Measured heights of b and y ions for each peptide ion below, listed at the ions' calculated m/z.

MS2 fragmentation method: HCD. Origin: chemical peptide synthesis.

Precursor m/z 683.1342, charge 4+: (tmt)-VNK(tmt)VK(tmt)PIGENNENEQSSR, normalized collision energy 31
[551.694, 0.50] <b9³⁺>,
[627.722, 0.50] <b11³⁺>,
[670.737, 1.00] <b12³⁺>,
[720.327, 0.50] <y6>,
[751.765, 0.50] <b14³⁺>

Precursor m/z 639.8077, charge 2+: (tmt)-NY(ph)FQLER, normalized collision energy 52
[175.119, 1.00] <y1>,
[304.162, 0.14] <y2>,
[344.213, 0.93] <b1>,
[417.246, 0.07] <y3>,
[545.304, 0.03] <y4>,
[587.243, 0.52] <b2>,
[692.373, 0.02] <y5>,
[734.311, 0.10] <b3>,
[862.370, 0.03] <b4>

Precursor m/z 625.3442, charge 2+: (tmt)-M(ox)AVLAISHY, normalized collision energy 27
[319.140, 0.55] <y2>,
[377.206, 0.02] <b1>,
[406.172, 0.39] <y3>,
[448.243, 0.03] <b2>,
[519.256, 0.08] <y4>,
[534.807, 0.33] <b8²⁺>,
[547.311, 0.12] <b3>,
[590.293, 0.05] <y5>,
[660.395, 0.24] <b4>,
[703.377, 0.02] <y6>,
[731.432, 0.49] <b5>,
[844.516, 0.55] <b6>,
[873.483, 0.05] <y8>,
[931.548, 1.00] <b7>

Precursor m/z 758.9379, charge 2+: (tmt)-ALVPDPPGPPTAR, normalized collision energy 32
[175.119, 0.01] <y1>,
[301.207, 0.06] <b1>,
[414.291, 0.15] <b2>,
[513.360, 0.24] <b3>,
[598.331, 0.02] <y6>,
[725.440, 0.61] <b5>,
[792.436, 1.00] <y8>,
[1004.516, 0.04] <y10>,
[1103.584, 0.01] <y11>

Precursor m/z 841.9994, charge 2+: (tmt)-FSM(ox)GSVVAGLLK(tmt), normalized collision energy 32
[376.276, 1.00] <y1>,
[377.239, 0.49] <b1>,
[464.271, 0.22] <b2>,
[489.360, 0.38] <y2>,
[602.444, 0.13] <y3>,
[611.306, 0.12] <b3>,
[659.465, 0.51] <y4>,
[730.502, 0.64] <y5>,
[755.360, 0.16] <b5>,
[829.571, 0.47] <y6>,
[854.428, 0.33] <b6>,
[928.639, 0.18] <y7>,
[953.496, 0.23] <b7>,
[1015.671, 0.11] <y8>,
[1024.533, 0.16] <b8>,
[1072.693, 0.33] <y9>,
[1081.555, 0.10] <b9>,
[1194.639, 0.24] <b10>,
[1306.760, 0.20] <y11>,
[1307.723, 0.21] <b11>

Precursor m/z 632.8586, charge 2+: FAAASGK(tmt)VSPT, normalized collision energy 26
[120.066, 0.03] <y1>,
[217.118, 1.00] <y2>,
[219.113, 0.37] <b2>,
[290.150, 0.52] <b3>,
[304.150, 0.38] <y3>,
[361.187, 0.22] <b4>,
[431.753, 0.13] <b7²⁺>,
[448.219, 0.10] <b5>,
[452.769, 0.07] <y7²⁺>,
[481.287, 0.15] <b8²⁺>,
[523.806, 0.20] <y9²⁺>,
[524.803, 0.37] <b9²⁺>,
[573.329, 0.09] <b10²⁺>,
[760.477, 0.18] <y5>,
[817.498, 0.49] <y6>,
[862.498, 0.24] <b7>,
[904.530, 0.69] <y7>,
[961.567, 0.53] <b8>,
[975.567, 0.36] <y8>,
[1046.604, 0.29] <y9>,
[1048.599, 0.79] <b9>

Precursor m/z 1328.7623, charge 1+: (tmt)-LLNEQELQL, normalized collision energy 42
[343.254, 1.00] <b1>,
[456.338, 0.38] <b2>,
[570.381, 0.34] <b3>,
[699.424, 0.25] <b4>,
[827.482, 0.13] <b5>,
[956.525, 0.06] <b6>

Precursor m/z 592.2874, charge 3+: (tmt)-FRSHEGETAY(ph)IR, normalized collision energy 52
[175.119, 1.00] <y1>,
[267.173, 0.20] <b2²⁺>,
[288.203, 0.14] <y2>,
[310.690, 0.05] <b3²⁺>,
[377.239, 0.25] <b1>,
[379.219, 0.12] <b4²⁺>,
[443.740, 0.13] <b5²⁺>,
[472.251, 0.17] <b6²⁺>,
[531.233, 0.11] <y3>,
[533.340, 0.05] <b2>,
[536.772, 0.39] <b7²⁺>,
[587.296, 0.11] <b8²⁺>,
[602.270, 0.14] <y4>,
[620.372, 0.04] <b3>,
[622.815, 0.02] <b9²⁺>,
[703.317, 0.15] <y5>,
[889.382, 0.11] <y7>,
[1072.537, 0.02] <b7>